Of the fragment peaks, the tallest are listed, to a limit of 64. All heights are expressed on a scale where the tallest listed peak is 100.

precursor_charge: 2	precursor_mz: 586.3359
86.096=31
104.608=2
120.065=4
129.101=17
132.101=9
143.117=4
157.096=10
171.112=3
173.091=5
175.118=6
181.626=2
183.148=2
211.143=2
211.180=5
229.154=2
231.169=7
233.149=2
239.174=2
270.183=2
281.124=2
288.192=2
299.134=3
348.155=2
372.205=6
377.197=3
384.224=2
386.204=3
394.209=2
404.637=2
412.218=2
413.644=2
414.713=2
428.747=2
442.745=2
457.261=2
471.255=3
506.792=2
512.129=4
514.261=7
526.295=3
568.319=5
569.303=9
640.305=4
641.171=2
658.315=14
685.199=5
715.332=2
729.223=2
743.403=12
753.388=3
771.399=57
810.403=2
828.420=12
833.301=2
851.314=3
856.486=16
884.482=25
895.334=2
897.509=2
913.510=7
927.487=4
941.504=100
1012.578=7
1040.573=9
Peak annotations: 132.10 [y1+], 231.17 [y2+], 288.19 [y3+], 514.26 [b4+], 658.32 [b6+], 771.40 [b7+], 386.20 [b7++], 884.48 [b8+], 442.75 [b8++], 941.50 [b9+], 471.26 [b9++], 1040.57 [b10+], 270.18 [y3-H2O+], 640.31 [b6-H2O+], 753.39 [b7-H2O+], 377.20 [b7-H2O++], 743.40 [a7+], 856.49 [a8+], 913.51 [a9+], 1012.58 [a10+], 129.10 [int(GV-CO)], 143.12 [int(IG-CO)], 157.10 [int(GV)], 171.11 [int(IG)], 86.10 [imm(L/I)]
Hits:
- LREDGSLIGVL [99%]
Modifications: none; Elemental formula: C51H90N14O17; Monoisotopic mass: 1170.6608 Da; Mass error: -3.1 ppm; Share of listed intensity explained: 75%; Bond coverage: 6 of 10; Measured neutral mass: 1170.657 Da; Termini: one end was not made by the enzyme; Order not fixed by the main ion series: L1-D4, G5-S6

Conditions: Sample species: Arabidopsis thaliana. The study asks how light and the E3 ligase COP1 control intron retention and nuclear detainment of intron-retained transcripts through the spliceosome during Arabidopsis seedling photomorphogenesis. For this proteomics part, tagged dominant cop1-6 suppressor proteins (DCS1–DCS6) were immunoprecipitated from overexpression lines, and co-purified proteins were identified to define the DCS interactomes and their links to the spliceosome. Recorded for this sample: genotype: DCS2 overexpression (YFP tag); treatment: immunoprecipitation bait DCS2 (YFP tag). The peptides result from digestion with trypsin. The fragmentation method was HCD, and the measurements were made on Orbitrap Fusion.